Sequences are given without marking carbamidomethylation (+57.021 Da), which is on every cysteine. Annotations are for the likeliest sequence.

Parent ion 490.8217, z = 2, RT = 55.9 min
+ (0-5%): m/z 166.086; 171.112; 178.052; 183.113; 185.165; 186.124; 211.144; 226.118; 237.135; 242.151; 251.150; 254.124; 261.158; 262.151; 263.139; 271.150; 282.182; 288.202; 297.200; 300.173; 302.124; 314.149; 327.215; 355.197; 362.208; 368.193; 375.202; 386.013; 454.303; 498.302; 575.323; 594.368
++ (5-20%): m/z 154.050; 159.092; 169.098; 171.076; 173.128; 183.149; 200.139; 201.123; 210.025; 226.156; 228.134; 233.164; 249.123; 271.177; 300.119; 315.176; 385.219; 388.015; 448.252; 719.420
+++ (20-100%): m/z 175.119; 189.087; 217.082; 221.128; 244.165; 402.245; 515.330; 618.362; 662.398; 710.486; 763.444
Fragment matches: 175.119 is y1 +R; 288.202 is y2 +L; 710.486 is y6; 271.150 is b2 +NR; 594.368 is b5 +PLI; 271.177 is y2-NH3; 254.124 is b2-NH3
Likeliest peptide: NRPLIVLR [unlikely]; NRPILVLR [unlikely]; NRPIIVLR [unlikely]

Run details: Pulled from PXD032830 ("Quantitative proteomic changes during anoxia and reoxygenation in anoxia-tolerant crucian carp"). The sample: organism: Carassius carassius. Cleaved with trypsin. The mass spectrometer used for acquisition was Q Exactive.